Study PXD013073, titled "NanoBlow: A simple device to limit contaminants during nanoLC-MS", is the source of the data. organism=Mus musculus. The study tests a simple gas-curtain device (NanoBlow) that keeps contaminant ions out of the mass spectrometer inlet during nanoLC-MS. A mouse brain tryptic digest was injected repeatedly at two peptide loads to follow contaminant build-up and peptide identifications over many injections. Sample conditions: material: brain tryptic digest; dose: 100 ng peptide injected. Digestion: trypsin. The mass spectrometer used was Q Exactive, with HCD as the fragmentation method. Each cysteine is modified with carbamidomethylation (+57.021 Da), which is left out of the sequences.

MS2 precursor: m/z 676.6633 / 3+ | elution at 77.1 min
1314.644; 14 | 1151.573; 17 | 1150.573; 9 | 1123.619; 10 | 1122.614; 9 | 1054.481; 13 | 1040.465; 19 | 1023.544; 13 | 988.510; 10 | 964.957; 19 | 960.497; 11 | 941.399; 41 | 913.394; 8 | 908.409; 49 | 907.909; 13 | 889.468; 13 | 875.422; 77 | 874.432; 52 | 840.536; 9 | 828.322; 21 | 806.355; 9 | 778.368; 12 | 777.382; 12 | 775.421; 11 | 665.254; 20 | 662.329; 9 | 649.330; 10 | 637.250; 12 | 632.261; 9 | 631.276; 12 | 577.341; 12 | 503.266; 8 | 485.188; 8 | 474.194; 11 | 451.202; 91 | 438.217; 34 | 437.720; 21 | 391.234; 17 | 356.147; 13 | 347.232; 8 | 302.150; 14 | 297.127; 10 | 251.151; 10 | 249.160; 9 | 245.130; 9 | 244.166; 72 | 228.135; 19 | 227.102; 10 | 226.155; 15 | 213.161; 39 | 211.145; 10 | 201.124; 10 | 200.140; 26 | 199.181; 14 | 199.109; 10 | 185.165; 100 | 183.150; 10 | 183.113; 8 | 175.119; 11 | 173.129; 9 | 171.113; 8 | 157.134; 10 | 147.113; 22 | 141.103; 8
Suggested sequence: VLGFCHYYLPEEQ(+0.98)FPK (fairly high)
Precursor error: +9.0 ppm | Bond coverage: 12 of 15 | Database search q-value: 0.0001 | Species: Mus musculus | Residues whose order the peaks leave open: G3-F4, C5-H6, E12-Q13
Interpreted peaks:
y1 147.11
internal-LG 171.11
internal-LP-CO 183.15
a2 185.17
internal-LP 211.15
b2 213.16
y2-H2O 226.16
y2 244.17
internal-FP 245.13
internal-PEE 356.15
y3 391.23
y7++ 438.22
internal-PEEQ(+0.98) 485.19
internal-PEEQ(+0.98)F 632.26
y5 649.33
y6 778.37
y12++ 806.36
y7 875.42
y14++ 908.41
y15++ 964.96
y8 988.51
b8 1040.47
y9 1151.57
y10 1314.64